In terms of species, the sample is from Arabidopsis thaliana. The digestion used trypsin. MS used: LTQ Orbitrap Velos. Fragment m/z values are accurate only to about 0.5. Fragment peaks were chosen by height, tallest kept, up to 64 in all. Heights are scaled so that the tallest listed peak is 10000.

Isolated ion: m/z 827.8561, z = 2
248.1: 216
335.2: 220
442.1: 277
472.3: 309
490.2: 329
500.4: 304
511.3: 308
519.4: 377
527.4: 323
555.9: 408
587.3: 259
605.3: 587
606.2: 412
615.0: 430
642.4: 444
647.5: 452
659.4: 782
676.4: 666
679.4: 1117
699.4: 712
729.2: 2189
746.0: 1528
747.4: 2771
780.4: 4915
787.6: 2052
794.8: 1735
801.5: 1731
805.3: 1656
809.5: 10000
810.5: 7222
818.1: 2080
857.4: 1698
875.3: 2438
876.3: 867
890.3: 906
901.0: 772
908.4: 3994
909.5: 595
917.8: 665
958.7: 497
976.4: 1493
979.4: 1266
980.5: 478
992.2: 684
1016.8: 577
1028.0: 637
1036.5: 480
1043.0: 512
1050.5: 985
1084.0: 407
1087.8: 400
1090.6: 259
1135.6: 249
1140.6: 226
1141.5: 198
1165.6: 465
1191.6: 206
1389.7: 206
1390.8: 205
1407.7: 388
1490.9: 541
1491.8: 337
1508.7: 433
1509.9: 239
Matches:
1. TTSEADAAGATNTDTTQ (99%)
Modified residues: none | Monoisotopic mass: 1653.6966 Da | Mass error: +0.7 ppm | Share of listed intensity explained: 39% | Bonds covered: 10 of 16 | Order taken from the database: T1-A5, G9-A10, D14-T15
Interpreted peaks:
248.1: 216 [y2]
335.2: 220 [n/a]
442.1: 277 [n/a]
472.3: 309 [b5-H2O]
490.2: 329 [b5]
500.4: 304 [n/a]
511.3: 308 [n/a]
519.4: 377 [n/a]
527.4: 323 [n/a]
555.9: 408 [n/a]
587.3: 259 [b6-H2O]
605.3: 587 [b6]
606.2: 412 [n/a]
615.0: 430 [n/a]
642.4: 444 [n/a]
647.5: 452 [n/a]
659.4: 782 [n/a]
676.4: 666 [b7]
679.4: 1117 [y6]
699.4: 712 [n/a]
729.2: 2189 [n/a]
746.0: 1528 [n/a]
747.4: 2771 [b8]
780.4: 4915 [y7]
787.6: 2052 [n/a]
794.8: 1735 [n/a]
801.5: 1731 [n/a]
805.3: 1656 [n/a]
809.5: 10000 [n/a]
810.5: 7222 [n/a]
818.1: 2080 [n/a]
857.4: 1698 [b10-H2O]
875.3: 2438 [b10]
876.3: 867 [b10 iso1]
890.3: 906 [n/a]
901.0: 772 [n/a]
908.4: 3994 [y9]
909.5: 595 [y9 iso1]
917.8: 665 [n/a]
958.7: 497 [n/a]
976.4: 1493 [b11]
979.4: 1266 [y10]
980.5: 478 [y10 iso1]
992.2: 684 [n/a]
1016.8: 577 [n/a]
1028.0: 637 [n/a]
1036.5: 480 [n/a]
1043.0: 512 [n/a]
1050.5: 985 [y11]
1084.0: 407 [n/a]
1087.8: 400 [n/a]
1090.6: 259 [b12]
1135.6: 249 [n/a]
1140.6: 226 [n/a]
1141.5: 198 [n/a]
1165.6: 465 [y12]
1191.6: 206 [b13]
1389.7: 206 [b15-H2O]
1390.8: 205 [b15-H2O iso1]
1407.7: 388 [b15]
1490.9: 541 [n/a]
1491.8: 337 [n/a]
1508.7: 433 [b16]
1509.9: 239 [b16 iso1]